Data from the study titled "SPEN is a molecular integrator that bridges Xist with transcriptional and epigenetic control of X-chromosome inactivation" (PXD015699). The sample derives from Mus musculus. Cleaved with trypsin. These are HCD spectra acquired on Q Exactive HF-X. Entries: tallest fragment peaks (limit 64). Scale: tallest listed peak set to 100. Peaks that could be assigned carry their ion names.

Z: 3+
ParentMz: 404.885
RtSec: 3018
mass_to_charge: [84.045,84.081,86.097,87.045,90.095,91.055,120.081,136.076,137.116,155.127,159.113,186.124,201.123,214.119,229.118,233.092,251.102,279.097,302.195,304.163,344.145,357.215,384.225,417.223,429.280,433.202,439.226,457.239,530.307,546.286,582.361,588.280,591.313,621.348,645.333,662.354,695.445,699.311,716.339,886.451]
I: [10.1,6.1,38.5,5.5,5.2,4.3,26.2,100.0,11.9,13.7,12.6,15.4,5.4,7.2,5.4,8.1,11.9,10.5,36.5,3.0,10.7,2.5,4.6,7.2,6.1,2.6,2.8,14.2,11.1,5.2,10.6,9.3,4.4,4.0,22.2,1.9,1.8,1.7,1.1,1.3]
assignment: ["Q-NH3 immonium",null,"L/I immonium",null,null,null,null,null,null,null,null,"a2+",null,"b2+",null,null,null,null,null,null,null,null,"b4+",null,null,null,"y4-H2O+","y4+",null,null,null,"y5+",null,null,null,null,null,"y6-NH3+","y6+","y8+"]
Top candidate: NVIGLQMGTNR(+10.01)
Est. probability: 0.95
Modified residues: a heavy SILAC label on R11; Formula: C43[13C]6H87N13[15N]4O16S; Intensity explained: 23%; Backbone bonds with an ion: 6 of 10; Source protein: Transgelin-2 (Tagln2, Q9WVA4); Residues the ladder does not order: N1-V2, G8-R11